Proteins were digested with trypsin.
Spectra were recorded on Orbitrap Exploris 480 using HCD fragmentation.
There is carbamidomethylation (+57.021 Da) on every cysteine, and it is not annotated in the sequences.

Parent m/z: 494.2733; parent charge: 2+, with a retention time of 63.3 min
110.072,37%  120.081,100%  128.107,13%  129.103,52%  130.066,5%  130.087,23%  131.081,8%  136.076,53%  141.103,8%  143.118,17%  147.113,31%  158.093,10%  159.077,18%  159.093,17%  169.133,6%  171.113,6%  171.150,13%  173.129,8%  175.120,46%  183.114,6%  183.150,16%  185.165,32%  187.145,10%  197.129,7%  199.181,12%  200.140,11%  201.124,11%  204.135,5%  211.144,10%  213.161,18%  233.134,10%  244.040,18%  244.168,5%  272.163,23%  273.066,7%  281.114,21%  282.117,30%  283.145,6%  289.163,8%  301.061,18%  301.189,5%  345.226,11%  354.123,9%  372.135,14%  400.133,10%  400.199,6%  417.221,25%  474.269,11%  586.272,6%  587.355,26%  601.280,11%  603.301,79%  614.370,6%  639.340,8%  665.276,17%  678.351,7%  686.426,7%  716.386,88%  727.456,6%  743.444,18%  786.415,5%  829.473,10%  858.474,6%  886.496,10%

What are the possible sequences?
1. TGILWQNR, 99%

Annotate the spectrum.
131.081: a2
158.093: y1-NH3
159.077: b2
159.093: immonium W
175.120: y1
244.168: a3
272.163: b3
289.163: y2
400.199: y3-NH3
417.221: y3
586.272: y4-NH3
603.301: y4
716.386: y5
829.473: y6
886.496: y7